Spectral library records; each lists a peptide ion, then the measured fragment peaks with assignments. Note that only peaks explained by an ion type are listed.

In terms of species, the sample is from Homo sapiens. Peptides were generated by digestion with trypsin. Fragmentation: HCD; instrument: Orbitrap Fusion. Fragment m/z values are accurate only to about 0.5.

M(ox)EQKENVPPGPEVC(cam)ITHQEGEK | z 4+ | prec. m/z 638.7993
mz = 120.11 intensity = 16 label = a1
mz = 129.10 intensity = 22 label = y1-H2O
mz = 147.15 intensity = 15 label = y1
mz = 276.15 intensity = 8 label = y2
mz = 333.18 intensity = 7 label = y3
mz = 405.32 intensity = 10 label = b3
mz = 462.27 intensity = 9 label = y4
mz = 487.03 intensity = 10 label = b8++
mz = 527.83 intensity = 19 label = y14+++
mz = 560.18 intensity = 100 label = y15+++
mz = 590.38 intensity = 9 label = y5
mz = 662.34 intensity = 7 label = b5
mz = 727.40 intensity = 7 label = y6
mz = 742.54 intensity = 13 label = y13++
mz = 776.41 intensity = 17 label = b6
mz = 777.43 intensity = 7 label = b6 isotope
mz = 791.12 intensity = 54 label = y14++
mz = 828.49 intensity = 10 label = y7
mz = 839.71 intensity = 51 label = y15++
mz = 875.44 intensity = 19 label = b7
mz = 876.43 intensity = 11 label = b7 isotope
Est. probability: 99%

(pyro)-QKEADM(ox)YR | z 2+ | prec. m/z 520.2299
mz = 136.09 intensity = 62 label = Y immonium
mz = 158.13 intensity = 14 label = y1-NH3
mz = 175.12 intensity = 46 label = y1
mz = 222.13 intensity = 26 label = b2-H2O
mz = 240.14 intensity = 54 label = b2
mz = 341.23 intensity = 18 label = a3
mz = 351.16 intensity = 30 label = b3-H2O
mz = 369.19 intensity = 43 label = b3
mz = 440.23 intensity = 25 label = b4
mz = 485.29 intensity = 28 label = y3
mz = 511.44 intensity = 100 label = precursor-H2O++
mz = 600.35 intensity = 36 label = y4
mz = 671.35 intensity = 39 label = y5
mz = 672.43 intensity = 20 label = y5 isotope
mz = 800.33 intensity = 32 label = y6
Est. probability: 99%